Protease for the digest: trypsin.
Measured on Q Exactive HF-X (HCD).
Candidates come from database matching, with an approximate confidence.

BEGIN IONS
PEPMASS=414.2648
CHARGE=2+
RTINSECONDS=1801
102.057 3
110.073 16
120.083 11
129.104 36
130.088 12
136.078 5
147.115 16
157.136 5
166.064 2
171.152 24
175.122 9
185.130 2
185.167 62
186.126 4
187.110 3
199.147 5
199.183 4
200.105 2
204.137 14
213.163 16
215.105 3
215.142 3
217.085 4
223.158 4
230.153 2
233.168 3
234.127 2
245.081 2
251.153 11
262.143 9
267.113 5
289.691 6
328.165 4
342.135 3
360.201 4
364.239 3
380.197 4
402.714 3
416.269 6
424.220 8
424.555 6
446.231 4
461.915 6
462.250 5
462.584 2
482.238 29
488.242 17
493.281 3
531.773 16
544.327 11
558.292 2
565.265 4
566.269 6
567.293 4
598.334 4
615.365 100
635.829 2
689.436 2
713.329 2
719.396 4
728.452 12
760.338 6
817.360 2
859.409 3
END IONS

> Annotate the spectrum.
175.122 → y1
185.167 → a2
213.163 → b2
328.165 → internal AQQ
416.269 → y3
544.327 → y4
598.334 → y5-NH3
615.365 → y5
728.452 → y6

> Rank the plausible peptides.
  VIAQQIR (98%)

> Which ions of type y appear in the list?
y1, y3, y4, y5 and y6.

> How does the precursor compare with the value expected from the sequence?
Expected m/z 414.2585; deviation +15.2 ppm.